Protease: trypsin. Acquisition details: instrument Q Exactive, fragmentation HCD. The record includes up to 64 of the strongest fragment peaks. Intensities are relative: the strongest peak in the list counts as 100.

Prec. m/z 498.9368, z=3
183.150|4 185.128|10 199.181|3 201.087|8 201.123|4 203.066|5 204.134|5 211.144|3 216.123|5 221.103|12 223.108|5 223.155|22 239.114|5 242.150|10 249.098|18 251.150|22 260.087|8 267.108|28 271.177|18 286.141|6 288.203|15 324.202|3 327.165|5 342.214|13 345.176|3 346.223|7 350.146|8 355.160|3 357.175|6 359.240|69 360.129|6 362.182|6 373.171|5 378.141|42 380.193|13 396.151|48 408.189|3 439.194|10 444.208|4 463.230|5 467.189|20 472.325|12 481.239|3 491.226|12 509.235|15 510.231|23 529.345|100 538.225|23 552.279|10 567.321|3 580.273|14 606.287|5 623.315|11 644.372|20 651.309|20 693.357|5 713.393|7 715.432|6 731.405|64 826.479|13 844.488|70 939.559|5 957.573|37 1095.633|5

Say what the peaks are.
ion	m/z
y5	529.345
y8	844.488
y3	359.240
y7	731.405
int EEH	396.151
int EEH-H2O	378.141
y9	957.573
int EH	267.108
b5	538.225
a5	510.231
int HL	251.150
int HL-CO	223.155
int AEEH	467.189
b6	651.309
y6	644.372
int EH-H2O	249.098
y2-NH3	271.177
y2	288.203
int EEHL	509.235
y3-NH3	342.214
y8-H2O	826.479
int EHL	380.193
y4	472.325
a6	623.315
int GLA	242.150
int LA	185.128
int SDG	260.087
int AE	201.087
y7-H2O	713.393
int DGL	286.141
int EHL-H2O	362.182
int DGLA	357.175
int LSDG	373.171
int EH-CO	239.114
y9-H2O	939.559
int SD	203.066
int LS	201.123

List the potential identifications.
#1 AAEEHLLSDGLALR [0.99]

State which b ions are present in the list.
b5 and b6.

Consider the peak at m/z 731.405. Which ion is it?
The ion y7 gives the peak at m/z 731.405; it corresponds to the last 7 residues (SDGLALR), charge 1+.